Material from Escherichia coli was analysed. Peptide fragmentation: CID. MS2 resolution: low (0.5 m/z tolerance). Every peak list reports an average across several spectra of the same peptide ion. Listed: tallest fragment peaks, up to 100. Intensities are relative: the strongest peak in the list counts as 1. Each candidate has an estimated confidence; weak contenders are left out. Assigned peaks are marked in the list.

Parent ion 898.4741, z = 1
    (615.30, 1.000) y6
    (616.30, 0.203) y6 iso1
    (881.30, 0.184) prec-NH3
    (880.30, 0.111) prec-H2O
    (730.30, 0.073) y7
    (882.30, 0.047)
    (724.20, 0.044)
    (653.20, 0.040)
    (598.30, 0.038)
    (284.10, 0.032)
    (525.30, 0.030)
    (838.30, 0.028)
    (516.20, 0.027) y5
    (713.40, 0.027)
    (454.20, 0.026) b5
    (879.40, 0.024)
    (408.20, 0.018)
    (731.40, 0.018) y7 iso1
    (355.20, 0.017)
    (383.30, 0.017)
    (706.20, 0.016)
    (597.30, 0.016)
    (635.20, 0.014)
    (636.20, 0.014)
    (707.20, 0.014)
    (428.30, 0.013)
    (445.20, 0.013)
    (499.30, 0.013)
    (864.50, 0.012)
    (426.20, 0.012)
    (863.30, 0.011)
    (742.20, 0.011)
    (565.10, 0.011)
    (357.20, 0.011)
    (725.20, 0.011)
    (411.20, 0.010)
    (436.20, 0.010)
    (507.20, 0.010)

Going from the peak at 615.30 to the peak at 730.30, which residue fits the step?
The separation is 115.00, consistent with aspartate (D) at residue mass 115.03.

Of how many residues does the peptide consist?
The peptide is 9 residues long.

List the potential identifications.
#1 PADVAAQAR [high, 99%]

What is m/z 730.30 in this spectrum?
The peak at m/z 730.30 belongs to y7, i.e. the last 7 residues (DVAAQAR), charge 1+.

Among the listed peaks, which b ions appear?
b5.